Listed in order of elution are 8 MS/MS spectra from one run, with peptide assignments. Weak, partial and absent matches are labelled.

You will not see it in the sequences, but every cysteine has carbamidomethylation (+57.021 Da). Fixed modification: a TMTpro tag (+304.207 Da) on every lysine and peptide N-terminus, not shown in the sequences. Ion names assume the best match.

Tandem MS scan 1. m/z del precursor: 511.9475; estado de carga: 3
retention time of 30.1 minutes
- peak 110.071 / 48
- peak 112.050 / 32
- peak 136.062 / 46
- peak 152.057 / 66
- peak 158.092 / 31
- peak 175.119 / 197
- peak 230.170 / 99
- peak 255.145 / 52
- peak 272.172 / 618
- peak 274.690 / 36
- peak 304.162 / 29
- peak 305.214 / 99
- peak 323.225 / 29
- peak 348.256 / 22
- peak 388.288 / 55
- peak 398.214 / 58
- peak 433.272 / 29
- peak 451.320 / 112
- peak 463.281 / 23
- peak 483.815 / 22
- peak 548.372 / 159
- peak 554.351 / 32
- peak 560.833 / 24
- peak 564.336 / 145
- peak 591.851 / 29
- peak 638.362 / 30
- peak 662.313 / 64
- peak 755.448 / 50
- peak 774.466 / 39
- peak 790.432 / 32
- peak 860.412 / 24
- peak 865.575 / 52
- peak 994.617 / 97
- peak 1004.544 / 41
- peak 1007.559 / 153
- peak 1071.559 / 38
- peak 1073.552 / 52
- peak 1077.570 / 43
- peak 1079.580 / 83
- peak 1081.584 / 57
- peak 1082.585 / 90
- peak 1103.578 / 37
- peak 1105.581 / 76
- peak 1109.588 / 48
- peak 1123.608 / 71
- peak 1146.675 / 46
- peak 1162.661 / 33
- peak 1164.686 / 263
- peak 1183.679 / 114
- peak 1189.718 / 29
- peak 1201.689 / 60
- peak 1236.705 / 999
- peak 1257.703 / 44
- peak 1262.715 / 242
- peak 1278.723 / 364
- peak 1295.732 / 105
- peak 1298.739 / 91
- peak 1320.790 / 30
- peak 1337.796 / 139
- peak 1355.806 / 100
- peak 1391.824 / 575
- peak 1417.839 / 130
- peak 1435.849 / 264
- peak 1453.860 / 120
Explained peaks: 175.119 [y1 +R], 272.172 [y2 +P], 433.272 [b1 +Q], 865.575 [b2 +K], 994.617 [b3 +E], 158.092 [y1-NH3], 255.145 [y2-NH3], 1164.686 [b5-H3PO4], 305.214 [tag ion]
Proposed sequence: QKETS[Phospho]PR
Confidence: highly likely, 95%
Bonds covered: 5 of 6 | Precursor neutral mass: 1532.821 Da | Residues whose order the peaks leave open: T4-S5

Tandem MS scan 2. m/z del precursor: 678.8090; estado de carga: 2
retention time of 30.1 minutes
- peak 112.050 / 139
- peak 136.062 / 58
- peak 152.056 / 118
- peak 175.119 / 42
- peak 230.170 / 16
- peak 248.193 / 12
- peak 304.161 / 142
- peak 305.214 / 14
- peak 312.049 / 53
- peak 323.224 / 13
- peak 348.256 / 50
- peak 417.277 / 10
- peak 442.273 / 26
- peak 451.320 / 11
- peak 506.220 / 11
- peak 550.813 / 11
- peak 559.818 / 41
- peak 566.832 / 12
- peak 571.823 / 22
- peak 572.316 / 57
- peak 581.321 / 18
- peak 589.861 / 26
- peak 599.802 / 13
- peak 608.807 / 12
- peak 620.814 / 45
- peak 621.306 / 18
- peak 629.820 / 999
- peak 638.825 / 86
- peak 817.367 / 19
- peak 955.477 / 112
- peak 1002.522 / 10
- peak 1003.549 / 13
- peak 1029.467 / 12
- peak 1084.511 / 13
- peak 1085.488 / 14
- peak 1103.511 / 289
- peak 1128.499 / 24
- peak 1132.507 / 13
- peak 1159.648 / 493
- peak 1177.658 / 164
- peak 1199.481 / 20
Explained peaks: 175.119 [y1 +R], 304.161 [y2 +E], 506.220 [y4 +SD], 442.273 [b1 +H], 817.367 [y7-H3PO4], 955.477 [b6-H3PO4], 1084.511 [b7-H3PO4], 629.820 [parent-H3PO4(2+)], 305.214 [tag ion]
Proposed sequence: HIS[Phospho]ESDER
Confidence: highly likely, 95%
Bonds covered: 4 of 7 | Precursor neutral mass: 1355.603 Da | Residues whose order the peaks leave open: I2-E4, S5-D6

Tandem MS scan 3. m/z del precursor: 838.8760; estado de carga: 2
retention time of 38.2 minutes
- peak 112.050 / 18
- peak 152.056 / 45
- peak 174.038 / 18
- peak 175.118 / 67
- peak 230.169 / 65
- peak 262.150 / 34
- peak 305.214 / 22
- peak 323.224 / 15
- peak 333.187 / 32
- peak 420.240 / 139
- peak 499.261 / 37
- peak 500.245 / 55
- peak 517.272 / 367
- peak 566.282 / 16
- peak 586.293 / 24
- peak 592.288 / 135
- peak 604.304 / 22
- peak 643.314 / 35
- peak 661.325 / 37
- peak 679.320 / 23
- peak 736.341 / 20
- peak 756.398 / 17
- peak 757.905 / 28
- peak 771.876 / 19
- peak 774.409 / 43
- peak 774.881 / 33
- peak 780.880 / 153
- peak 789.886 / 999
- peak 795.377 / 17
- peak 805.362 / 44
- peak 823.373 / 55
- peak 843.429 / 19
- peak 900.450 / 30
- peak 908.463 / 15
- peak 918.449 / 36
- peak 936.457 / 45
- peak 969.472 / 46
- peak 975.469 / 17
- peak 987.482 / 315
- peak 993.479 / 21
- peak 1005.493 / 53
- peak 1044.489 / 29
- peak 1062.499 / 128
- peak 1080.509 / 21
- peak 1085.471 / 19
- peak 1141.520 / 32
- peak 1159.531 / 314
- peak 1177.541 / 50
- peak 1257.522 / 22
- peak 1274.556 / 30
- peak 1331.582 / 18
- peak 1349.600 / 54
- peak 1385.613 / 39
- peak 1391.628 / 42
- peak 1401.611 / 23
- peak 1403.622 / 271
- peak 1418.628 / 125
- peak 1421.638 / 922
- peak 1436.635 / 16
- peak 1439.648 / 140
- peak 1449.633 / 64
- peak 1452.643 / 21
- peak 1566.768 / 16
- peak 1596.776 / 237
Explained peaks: 175.118 [y1 +R], 262.150 [y2 +S], 333.187 [y3 +A], 517.272 [y5 +PS], 420.240 [b1 +D], 592.288 [b3 +GD], 679.320 [b4 +S], 736.341 [b5 +G], 823.373 [b6 +S], 936.457 [b7 +L], 993.479 [b8 +G], 1257.522 [b10 +S[Phospho]P], 499.261 [y5-H2O], 500.245 [y5-NH3], 586.293 [y6-H3PO4], 643.314 [y7-H3PO4], 756.398 [y8-H3PO4], 843.429 [y9-H3PO4], 900.450 [y10-H3PO4], 987.482 [y11-H3PO4], 1159.531 [y13-H3PO4], 805.362 [b6-H2O], 918.449 [b7-H2O], 975.469 [b8-H2O], 1062.499 [b9-H3PO4], 795.377 [a6], 908.463 [a7], 789.886 [parent-H3PO4(2+)], 305.214 [tag ion]
Proposed sequence: DGDSGSLGS[Phospho]PSASR
Confidence: highly likely, 95%
Bonds covered: 12 of 13 | Precursor neutral mass: 1675.737 Da | Residues whose order the peaks leave open: G2-D3

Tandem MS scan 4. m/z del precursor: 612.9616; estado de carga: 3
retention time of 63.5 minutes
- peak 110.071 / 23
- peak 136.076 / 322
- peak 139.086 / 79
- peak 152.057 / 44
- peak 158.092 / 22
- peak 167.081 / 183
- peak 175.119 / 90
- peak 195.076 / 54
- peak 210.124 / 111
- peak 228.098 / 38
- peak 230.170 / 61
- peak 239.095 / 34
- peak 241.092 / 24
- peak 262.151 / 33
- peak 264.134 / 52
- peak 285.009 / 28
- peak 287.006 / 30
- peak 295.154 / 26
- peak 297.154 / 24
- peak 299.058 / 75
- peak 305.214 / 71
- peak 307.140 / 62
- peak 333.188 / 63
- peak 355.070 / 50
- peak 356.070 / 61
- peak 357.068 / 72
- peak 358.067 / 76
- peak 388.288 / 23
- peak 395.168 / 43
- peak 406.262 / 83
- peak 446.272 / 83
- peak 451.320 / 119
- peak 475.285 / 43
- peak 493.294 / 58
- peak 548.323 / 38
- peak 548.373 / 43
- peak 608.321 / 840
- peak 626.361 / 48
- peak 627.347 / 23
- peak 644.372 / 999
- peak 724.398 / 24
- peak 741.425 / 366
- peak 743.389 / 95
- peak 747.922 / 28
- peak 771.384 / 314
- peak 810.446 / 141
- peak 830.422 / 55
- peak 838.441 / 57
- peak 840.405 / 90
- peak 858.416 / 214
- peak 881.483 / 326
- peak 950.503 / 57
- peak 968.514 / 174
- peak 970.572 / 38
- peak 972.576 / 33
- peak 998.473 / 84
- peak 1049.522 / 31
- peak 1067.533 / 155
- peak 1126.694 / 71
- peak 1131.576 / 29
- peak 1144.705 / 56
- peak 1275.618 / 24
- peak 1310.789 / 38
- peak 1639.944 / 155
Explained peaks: 175.119 [y1 +R], 262.151 [y2 +S], 333.188 [y3 +A], 446.272 [y4 +L], 644.372 [y6 +PT], 741.425 [y7 +P], 406.262 [b1 +T], 493.294 [b2 +S], 608.321 [b3 +D], 771.384 [b4 +Y], 858.416 [b5 +S], 158.092 [y1-NH3], 626.361 [y6-H2O], 627.347 [y6-NH3], 724.398 [y7-NH3], 810.446 [y8-H3PO4], 881.483 [y9-H3PO4], 968.514 [y10-H3PO4], 1131.576 [y11-H3PO4], 475.285 [b2-H2O], 840.405 [b5-H2O], 998.473 [b7-H3PO4], 743.389 [a4], 830.422 [a5], 136.076 [imm. Y], 305.214 [tag ion]
Proposed sequence: TSDYSAS[Phospho]PPTLASR
Confidence: almost certain, 99%
Bonds covered: 11 of 13 | Precursor neutral mass: 1835.863 Da | Residues whose order the peaks leave open: A6-S7, P9-T10

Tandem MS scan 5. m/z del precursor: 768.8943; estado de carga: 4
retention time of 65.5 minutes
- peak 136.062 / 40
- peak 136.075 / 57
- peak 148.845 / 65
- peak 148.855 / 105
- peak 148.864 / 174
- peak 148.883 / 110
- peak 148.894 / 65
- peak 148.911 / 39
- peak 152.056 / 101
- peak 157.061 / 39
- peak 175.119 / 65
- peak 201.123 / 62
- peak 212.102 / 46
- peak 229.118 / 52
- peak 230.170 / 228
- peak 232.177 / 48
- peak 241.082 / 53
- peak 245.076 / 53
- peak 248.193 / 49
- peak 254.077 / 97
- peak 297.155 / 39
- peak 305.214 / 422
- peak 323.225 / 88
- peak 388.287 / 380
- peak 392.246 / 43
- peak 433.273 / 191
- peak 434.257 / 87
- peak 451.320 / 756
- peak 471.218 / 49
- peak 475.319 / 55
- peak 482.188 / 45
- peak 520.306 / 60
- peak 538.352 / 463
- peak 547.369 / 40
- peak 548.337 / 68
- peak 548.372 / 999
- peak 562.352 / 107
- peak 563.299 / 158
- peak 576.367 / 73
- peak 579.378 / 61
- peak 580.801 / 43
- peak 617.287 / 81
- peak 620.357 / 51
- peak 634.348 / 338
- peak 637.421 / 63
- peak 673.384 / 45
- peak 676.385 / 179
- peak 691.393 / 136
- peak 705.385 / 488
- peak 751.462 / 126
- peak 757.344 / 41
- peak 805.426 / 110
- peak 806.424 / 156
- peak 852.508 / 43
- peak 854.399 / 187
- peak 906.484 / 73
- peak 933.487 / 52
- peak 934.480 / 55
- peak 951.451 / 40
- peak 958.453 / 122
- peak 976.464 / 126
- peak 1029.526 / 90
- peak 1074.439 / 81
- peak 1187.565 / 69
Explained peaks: 451.320 [y1 +K], 538.352 [y2 +S], 637.421 [y3 +V], 751.462 [y4 +N], 852.508 [y5 +T], 433.273 [b1 +Q], 520.306 [b2 +S], 634.348 [b3 +N], 705.385 [b4 +A], 1074.439 [b7 +SS[Phospho]D], 976.464 [b7-H3PO4], 673.384 [internal EEK-H2O], 691.393 [internal EEK], 305.214 [tag ion]
Proposed sequence: QSNASS[Phospho]DVEVEEKETNVSK
Confidence: about even, 55%
Lower-ranked matches: QSNAS[Phospho]SDVEVEEKETNVSK (about even, 45%)
Localization is not certain.
Precursor neutral mass: 3071.548 Da

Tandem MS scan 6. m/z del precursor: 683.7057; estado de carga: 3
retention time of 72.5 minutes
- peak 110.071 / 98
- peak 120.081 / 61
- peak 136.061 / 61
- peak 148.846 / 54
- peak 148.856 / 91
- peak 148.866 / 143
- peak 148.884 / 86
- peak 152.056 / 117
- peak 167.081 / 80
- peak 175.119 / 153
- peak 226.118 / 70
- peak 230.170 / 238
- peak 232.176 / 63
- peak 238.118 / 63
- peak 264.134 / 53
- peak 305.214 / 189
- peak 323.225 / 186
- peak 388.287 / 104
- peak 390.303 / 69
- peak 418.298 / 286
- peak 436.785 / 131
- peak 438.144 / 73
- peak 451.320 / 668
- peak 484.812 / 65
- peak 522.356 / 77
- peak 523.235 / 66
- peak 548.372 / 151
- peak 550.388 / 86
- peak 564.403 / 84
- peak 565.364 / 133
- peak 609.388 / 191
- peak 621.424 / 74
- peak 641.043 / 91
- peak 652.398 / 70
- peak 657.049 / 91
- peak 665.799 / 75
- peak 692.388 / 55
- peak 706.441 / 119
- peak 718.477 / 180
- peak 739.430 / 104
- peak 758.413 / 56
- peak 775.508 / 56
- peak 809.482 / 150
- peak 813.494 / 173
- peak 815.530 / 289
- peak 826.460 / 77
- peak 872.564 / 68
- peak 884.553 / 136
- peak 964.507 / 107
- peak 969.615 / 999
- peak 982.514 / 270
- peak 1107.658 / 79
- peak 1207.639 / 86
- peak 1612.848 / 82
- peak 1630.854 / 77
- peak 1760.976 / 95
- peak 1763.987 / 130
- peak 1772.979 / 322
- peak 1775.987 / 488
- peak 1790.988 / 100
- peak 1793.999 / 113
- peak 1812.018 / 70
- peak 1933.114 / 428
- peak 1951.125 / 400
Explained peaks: 175.119 [y1 +R], 775.508 [y4 +PAK], 872.564 [y5 +P], 436.785 [y5(2+)], 969.615 [y6 +P], 418.298 [b1 +L], 565.364 [b2 +F], 652.398 [b3 +S], 739.430 [b4 +S], 826.460 [b5 +S], 982.514 [b7-H3PO4], 390.303 [a1], 120.081 [imm. F], 305.214 [tag ion]
Proposed sequence: LFSSSSS[Phospho]PPPAKR
Confidence: highly likely, 85%
Lower-ranked matches: LFSSSS[Phospho]SPPPAKR (less likely, 15%)
Localization is not certain.
Bonds covered: 9 of 12 | Precursor neutral mass: 2048.095 Da | Residues whose order the peaks leave open: S6-S7, P10-K12

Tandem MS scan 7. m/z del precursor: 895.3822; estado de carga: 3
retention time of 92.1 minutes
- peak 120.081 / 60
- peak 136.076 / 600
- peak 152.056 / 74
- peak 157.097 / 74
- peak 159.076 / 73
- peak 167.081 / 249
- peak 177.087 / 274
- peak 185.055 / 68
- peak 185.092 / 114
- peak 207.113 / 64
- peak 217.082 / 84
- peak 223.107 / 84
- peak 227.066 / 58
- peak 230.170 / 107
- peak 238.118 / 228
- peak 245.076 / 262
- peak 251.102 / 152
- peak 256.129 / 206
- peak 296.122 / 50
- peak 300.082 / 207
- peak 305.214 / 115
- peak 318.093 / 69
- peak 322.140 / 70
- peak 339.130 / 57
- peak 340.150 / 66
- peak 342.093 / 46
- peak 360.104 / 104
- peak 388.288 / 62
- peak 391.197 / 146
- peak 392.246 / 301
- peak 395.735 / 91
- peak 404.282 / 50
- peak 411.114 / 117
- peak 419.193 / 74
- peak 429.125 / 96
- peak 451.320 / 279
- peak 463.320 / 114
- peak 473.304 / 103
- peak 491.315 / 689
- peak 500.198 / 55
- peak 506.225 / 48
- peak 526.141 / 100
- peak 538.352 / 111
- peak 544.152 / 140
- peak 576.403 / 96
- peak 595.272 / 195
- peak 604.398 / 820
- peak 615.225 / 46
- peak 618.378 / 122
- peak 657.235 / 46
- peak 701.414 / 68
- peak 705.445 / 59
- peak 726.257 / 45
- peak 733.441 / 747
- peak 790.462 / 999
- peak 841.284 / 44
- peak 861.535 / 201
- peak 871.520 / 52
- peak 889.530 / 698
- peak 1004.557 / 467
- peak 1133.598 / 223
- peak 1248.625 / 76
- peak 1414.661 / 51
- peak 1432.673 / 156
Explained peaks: 177.087 [y2 +SA], 340.150 [y3 +Y], 595.272 [y6 +PSA], 392.246 [b1 +S], 491.315 [b2 +V], 604.398 [b3 +I], 733.441 [b4 +E], 790.462 [b5 +G], 889.530 [b6 +V], 1004.557 [b7 +D], 1133.598 [b8 +E], 1248.625 [b9 +D], 159.076 [y2-H2O], 322.140 [y3-H2O], 473.304 [b2-H2O], 871.520 [b6-H2O], 1432.673 [b11-H3PO4], 463.320 [a2], 576.403 [a3], 705.445 [a4], 861.535 [a6], 157.097 [internal GV], 167.081 [internal PS-H2O], 185.092 [internal PS], 217.082 [internal DE-CO], 223.107 [internal YS-CO], 227.066 [internal DE-H2O], 238.118 [internal PSA-H2O], 245.076 [internal DE], 251.102 [internal YS], 256.129 [internal PSA], 300.082 [internal SDD-H2O], 318.093 [internal SDD], 342.093 [internal DED-H2O], 360.104 [internal DED], 419.193 [internal PSAY], 506.225 [internal PSAYS], 136.076 [imm. Y], 305.214 [tag ion]
Proposed sequence: SVIEGVDEDS[Phospho]DLSDDEPSAYSA
Confidence: about even, 60%
Lower-ranked matches: SVIEGVDEDSDLS[Phospho]DDEPSAYSA (less likely, 35%)
Localization is not certain.
Precursor neutral mass: 2683.125 Da

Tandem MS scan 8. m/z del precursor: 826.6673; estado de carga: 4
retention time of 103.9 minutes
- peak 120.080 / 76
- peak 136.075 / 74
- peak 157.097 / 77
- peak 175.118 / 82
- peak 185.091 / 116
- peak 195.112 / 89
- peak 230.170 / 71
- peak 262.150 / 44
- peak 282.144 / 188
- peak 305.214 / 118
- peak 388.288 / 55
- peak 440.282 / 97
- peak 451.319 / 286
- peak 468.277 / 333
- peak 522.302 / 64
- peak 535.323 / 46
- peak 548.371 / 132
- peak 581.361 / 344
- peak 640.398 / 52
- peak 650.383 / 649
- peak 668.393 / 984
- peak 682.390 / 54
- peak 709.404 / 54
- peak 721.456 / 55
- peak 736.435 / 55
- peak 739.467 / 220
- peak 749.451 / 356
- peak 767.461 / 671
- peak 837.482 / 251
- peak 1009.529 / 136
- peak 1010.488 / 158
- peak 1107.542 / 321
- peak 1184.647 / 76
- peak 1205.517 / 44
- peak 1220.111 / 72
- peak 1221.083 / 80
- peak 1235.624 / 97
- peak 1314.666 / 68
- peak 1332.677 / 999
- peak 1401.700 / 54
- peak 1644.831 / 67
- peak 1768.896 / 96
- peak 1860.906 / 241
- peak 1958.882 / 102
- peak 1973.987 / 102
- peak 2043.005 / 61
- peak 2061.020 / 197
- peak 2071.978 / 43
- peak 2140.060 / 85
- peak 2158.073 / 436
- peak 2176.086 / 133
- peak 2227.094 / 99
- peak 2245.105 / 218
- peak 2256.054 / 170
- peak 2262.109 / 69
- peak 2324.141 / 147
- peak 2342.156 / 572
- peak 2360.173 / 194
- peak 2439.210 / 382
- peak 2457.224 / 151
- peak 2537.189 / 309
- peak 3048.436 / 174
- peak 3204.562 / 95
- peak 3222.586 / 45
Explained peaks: 175.118 [y1 +R], 262.150 [y2 +S], 522.302 [y4 +FL], 736.435 [y6 +TL], 837.482 [y7 +T], 1009.529 [y9 +GD], 1235.624 [y11 +PE], 1332.677 [y12 +P], 1958.882 [y17], 2071.978 [y18 +I], 2256.054 [y20 +PS], 2537.189 [y23 +PPS], 468.277 [b1 +Y], 581.361 [b2 +L], 668.393 [b3 +S], 767.461 [b4 +V], 1314.666 [y12-H2O], 1401.700 [y13-H3PO4], 1644.831 [y15-H3PO4], 1860.906 [y17-H3PO4], 1973.987 [y18-H3PO4], 2061.020 [y19-H3PO4], 2158.073 [y20-H3PO4], 2245.105 [y21-H3PO4], 2342.156 [y22-H3PO4], 2439.210 [y23-H3PO4], 1220.111 [y23-H3PO4(2+)], 650.383 [b3-H2O], 749.451 [b4-H2O], 440.282 [a1], 640.398 [a3], 739.467 [a4], 157.097 [internal PS-CO], 185.091 [internal PS], 195.112 [internal PP], 282.144 [internal PPS], 120.080 [imm. F], 136.075 [imm. Y], 305.214 [tag ion]
Proposed sequence: YLSVPPSPSISESRS[Phospho]PPEGDTTLFLSR
Confidence: highly likely, 90%
Lower-ranked matches: YLSVPPSPSISES[Phospho]RSPPEGDTTLFLSR (less likely, 5%)
Localization is not certain.
Bonds covered: 15 of 26 | Precursor neutral mass: 3302.640 Da | Residues whose order the peaks leave open: P5-S7, P8-S9, S11-S15, P17-E18, G19-D20, T22-L23, F24-L25

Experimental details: Taxon: Mus musculus. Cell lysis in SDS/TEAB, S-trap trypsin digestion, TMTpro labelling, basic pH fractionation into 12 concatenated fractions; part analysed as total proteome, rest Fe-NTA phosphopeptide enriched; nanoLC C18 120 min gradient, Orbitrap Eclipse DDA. Sample details: material: chondrocytes; extract: phosphopeptide enriched (Fe-NTA); fraction: 02. Protease: trypsin.